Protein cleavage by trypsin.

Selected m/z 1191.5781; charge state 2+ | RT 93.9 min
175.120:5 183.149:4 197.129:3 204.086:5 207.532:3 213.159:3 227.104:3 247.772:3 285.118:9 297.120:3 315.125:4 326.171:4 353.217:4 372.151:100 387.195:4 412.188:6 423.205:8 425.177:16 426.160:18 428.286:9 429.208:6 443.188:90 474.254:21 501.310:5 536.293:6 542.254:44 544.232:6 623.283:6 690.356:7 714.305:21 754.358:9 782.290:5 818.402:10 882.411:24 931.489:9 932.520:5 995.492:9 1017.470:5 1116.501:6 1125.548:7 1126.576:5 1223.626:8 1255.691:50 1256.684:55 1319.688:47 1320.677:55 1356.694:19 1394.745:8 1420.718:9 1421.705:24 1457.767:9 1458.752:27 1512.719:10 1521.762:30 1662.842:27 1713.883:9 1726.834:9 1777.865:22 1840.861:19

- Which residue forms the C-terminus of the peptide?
  Arginine, i.e. R.

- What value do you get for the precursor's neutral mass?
  Taking the proton mass 1.00728 off the m/z and then multiplying by 2 gives 2381.142 Da.

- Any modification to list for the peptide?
  Yes: acetylation on the N-terminus, oxidation on M18 and oxidation on M21.

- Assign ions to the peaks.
  y1 175.120; y3 423.205; y4 536.293; y6 754.358; y7 882.411; y8 995.492; y11 1319.688; y12 1420.718; y13 1521.762; y16 1840.861; b3 315.125; b4 372.151; b5 443.188; b6 542.254; b8 714.305; y6-CH4SO 690.356; y13-CH4SO 1457.767; b3-H2O 297.120; b5-H2O 425.177; b5-NH3 426.160

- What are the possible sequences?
  [Acetyl]-ASNGAVDGFTTPNILQAM[Oxidation]LTM[Oxidation]R, probability 99%

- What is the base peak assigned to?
  The identity of the m/z 372.151 peak is b4: the first 4 residues (ASNG), charge 1+.

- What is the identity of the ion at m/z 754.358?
  The signal at m/z 754.358 corresponds to y6, namely the last 6 residues (AMLTMR), charge 1+.

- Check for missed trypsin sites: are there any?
  There are none.

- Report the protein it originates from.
  Importin N-terminal domain-containing protein (SMACR_00993, A0A8S8ZHG6), residues 2 to 23.